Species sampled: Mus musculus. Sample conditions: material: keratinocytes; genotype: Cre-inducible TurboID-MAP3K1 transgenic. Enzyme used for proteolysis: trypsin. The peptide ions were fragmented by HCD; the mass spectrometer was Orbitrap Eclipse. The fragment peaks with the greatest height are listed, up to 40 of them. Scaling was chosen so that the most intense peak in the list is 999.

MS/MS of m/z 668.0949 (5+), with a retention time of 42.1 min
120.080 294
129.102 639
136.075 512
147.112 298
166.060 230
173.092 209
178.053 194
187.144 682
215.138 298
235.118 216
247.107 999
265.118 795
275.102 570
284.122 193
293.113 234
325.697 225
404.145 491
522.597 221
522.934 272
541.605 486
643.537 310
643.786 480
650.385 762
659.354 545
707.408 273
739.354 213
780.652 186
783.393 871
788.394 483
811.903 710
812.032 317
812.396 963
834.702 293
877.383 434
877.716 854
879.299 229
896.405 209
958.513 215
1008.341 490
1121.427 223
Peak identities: 147.112 is y1 +K | 650.385 is y5 | 325.697 is y5++ | 811.903 is y13++ | 541.605 is y13+++ | 877.383 is y21+++ | 293.113 is b2 +EY | 129.102 is y1-H2O | 275.102 is b2-H2O | 404.145 is b3-H2O | 265.118 is a2 | 120.080 is Imm-F | 136.075 is Imm-Y | 877.716 is y21+++ M+1
Best match: EYEATLEEC(cam)C(cam)AKDDPH(cam)AC(cam)YSTVFDKLK (prob. 10%); alternatively EYEATLEEC(cam)C(cam)AKD(cam)DPHAC(cam)YSTVFDKLK (prob. 5%); alternatively EYEATLEEC(cam)C(cam)AKDD(cam)PHAC(cam)YSTVFDKLK (prob. 5%); alternatively EYEATLE(cam)EC(cam)C(cam)AKDDPHAC(cam)YSTVFDKLK (prob. 5%)
Precursor neutral mass: 3335.438 Da